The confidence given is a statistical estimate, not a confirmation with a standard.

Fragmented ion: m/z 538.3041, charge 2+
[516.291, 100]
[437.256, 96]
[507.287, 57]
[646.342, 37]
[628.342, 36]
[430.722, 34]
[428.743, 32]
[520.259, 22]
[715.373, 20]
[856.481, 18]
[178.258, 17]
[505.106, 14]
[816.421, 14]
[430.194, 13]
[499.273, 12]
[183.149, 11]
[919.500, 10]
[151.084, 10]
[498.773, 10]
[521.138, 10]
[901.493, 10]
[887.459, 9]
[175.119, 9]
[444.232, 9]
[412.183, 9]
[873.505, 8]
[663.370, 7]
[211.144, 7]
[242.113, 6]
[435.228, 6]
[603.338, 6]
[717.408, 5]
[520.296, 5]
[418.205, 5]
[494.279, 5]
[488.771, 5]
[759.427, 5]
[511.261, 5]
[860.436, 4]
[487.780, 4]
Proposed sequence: TTPIFANRR - very high
Elemental formula: C47H78N16O13
Error: +0.2 ppm
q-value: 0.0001
Source protein: A-kinase anchor protein 13 (AKAP13, Q12802)
Position in protein: 1886-1894
Neutral mass: 1074.594 Da
Residues whose order the peaks leave open: P3-I4, F5-R8
Labelled peaks:
[516.291, 100] = ?
[437.256, 96] = y7(2+)
[507.287, 57] = ?
[646.342, 37] = y5-17
[628.342, 36] = ?
[430.722, 34] = ?
[428.743, 32] = y7-17(2+)
[520.259, 22] = ?
[715.373, 20] = ?
[856.481, 18] = y7-17
[178.258, 17] = ?
[505.106, 14] = ?
[816.421, 14] = ?
[430.194, 13] = ?
[499.273, 12] = y4-17
[183.149, 11] = internal PI-28
[919.500, 10] = ?
[151.084, 10] = ?
[498.773, 10] = ?
[521.138, 10] = ?
[901.493, 10] = b8
[887.459, 9] = ?
[175.119, 9] = y1
[444.232, 9] = ?
[412.183, 9] = ?
[873.505, 8] = y7
[663.370, 7] = y5
[211.144, 7] = internal PI
[242.113, 6] = ?
[435.228, 6] = ?
[603.338, 6] = ?
[717.408, 5] = ?
[520.296, 5] = ?
[418.205, 5] = ?
[494.279, 5] = ?
[488.771, 5] = ?
[759.427, 5] = y6-17
[511.261, 5] = ?
[860.436, 4] = ?
[487.780, 4] = y8(2+)

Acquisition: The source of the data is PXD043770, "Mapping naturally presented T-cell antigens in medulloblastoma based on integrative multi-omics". The sample derives from Homo sapiens. Recorded for this sample: material: brain tumor tissue; clinical group: medulloblastoma; extract: HLA class I immunoprecipitation (W6/32). Which protease was used? None; the peptides were measured undigested. Data were collected with CID fragmentation on Orbitrap Fusion Lumos.